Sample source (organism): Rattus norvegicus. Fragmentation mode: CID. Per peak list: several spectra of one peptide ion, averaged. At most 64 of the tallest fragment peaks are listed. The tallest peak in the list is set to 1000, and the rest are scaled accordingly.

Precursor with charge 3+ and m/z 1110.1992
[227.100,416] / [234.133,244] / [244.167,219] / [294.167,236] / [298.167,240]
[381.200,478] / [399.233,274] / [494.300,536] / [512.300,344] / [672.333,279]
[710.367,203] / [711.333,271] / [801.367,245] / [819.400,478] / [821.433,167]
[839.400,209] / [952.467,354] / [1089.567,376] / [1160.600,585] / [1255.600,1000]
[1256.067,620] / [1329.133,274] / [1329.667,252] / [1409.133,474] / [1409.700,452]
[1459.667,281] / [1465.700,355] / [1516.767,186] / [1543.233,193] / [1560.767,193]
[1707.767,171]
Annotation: {"PE internal": 227.100, "b3": 298.167, "b4-18": 381.200, "b4": 399.233, "b5-18": 494.300, "b5": 512.300, "b6": 672.333, "y6": 711.333, "b7-18": 801.367, "b7": 819.400, "y7": 839.400, "y8": 952.467, "y9": 1089.567, "y10": 1160.600, "y23(2+)": 1255.600, "y24(2+)": 1329.133, "b25-17(2+)": 1329.667, "y25(2+)": 1409.133, "y13": 1459.667, "y26(2+)": 1465.700, "y14": 1560.767, "y15": 1707.767}
Best hit: SPLTIC(+57.02)FPEYTGPSAFTEAVAHIQGQYESK (90%)
Modified residues: carbamidomethylation on C6
Molecular formula: C150H222N36O48S
Monoisotopic mass: 3327.5758 Da
Share of listed intensity explained: 76%
Order not fixed by the main ion series: S1-L3, P8-A15, E18-V20, G25-K30